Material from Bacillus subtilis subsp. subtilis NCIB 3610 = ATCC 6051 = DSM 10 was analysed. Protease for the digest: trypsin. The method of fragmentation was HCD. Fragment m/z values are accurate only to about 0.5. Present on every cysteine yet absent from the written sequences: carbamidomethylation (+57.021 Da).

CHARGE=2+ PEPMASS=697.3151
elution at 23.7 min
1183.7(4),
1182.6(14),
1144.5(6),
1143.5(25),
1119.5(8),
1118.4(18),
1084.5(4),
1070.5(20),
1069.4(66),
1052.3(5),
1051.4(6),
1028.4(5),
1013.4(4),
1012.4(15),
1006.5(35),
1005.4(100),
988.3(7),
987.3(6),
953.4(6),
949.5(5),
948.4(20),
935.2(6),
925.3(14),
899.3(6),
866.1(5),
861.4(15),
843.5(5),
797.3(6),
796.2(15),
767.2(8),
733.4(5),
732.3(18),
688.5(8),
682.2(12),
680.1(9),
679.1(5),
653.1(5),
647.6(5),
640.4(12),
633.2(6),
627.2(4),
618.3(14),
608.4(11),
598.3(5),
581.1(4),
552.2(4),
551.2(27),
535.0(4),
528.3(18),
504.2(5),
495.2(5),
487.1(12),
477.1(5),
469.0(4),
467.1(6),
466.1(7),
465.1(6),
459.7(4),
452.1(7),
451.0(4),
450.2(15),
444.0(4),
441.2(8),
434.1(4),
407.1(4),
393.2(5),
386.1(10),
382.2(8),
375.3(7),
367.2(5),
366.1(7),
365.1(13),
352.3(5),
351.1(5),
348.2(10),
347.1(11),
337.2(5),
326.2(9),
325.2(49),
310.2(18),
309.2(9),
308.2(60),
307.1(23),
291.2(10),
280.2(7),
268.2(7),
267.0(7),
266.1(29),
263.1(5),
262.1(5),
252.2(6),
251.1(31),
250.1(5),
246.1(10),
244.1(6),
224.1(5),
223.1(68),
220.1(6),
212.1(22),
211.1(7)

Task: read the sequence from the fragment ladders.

With m/z 697.3151 and charge 2+, the precursor has a neutral mass of 1392.616 Da.

Here is the y series, read from the C-terminus and starting from water plus a proton (19.018):
y2 246.1: +227.1 = a gap that could be A + R, or K/Q + V, or L/I + N
y3 393.2: +147.1 = maybe F, or M(+15.99)
y4 450.2: +57.0 = G
y5 551.2: +101.0 = T
y6 682.2: +131.0 = M
y7 796.2: +114.0 = N
y8 925.3: +129.1 = E
y9 1012.4: +87.1 = S
y10 1069.4: +57.0 = G
y11 1182.6: +113.2 = L/I
From the last y ion to the whole peptide (MH+): 211.0 = a gap that could be N + P

b ladder (N-terminus first), start = proton (1.007):
b2 212.1: +211.1 = a gap that could be N + P
b3 325.2: +113.1 = L/I
b4 382.2: +57.0 = G
b6 598.3: +216.1 = a gap that could be D + T, or E + S
b8 843.5: +245.2 = a gap that could be M + N

Reading, N- to C-terminus: [211.1 Da]LGSENMTG[147.1 Da][227.1 Da] (unresolved stretches are given as masses). L stands for leucine or isoleucine, which have the same mass.

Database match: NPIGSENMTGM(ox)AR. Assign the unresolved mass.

NP weighs 211.096, for the gap of 211.1.
M(ox) weighs 147.035, for the gap of 147.1.
AR weighs 227.138, for the gap of 227.1.
The whole peptide comes to 1392.613 Da, against 1392.616 measured.

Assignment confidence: 98%
What each peak is:
* 212.1 = b2
* 246.1 = y2
* 307.1 = b3-H2O
* 308.2 = b3-NH3
* 325.2 = b3
* 365.1 = b4-NH3
* 382.2 = b4
* 393.2 = y3
* 441.2 = a5
* 450.2 = y4
* 451.0 = y4 isotope
* 452.1 = b5-NH3
* 551.2 = y5
* 552.2 = y5 isotope
* 598.3 = b6
* 640.4 = y12++
* 682.2 = y6
* 796.2 = y7
* 797.3 = y7 isotope
* 843.5 = b8
* 925.3 = y8
* 1012.4 = y9
* 1013.4 = y9 isotope
* 1051.4 = y10-H2O
* 1069.4 = y10
* 1070.5 = y10 isotope
* 1182.6 = y11
* 1183.7 = y11 isotope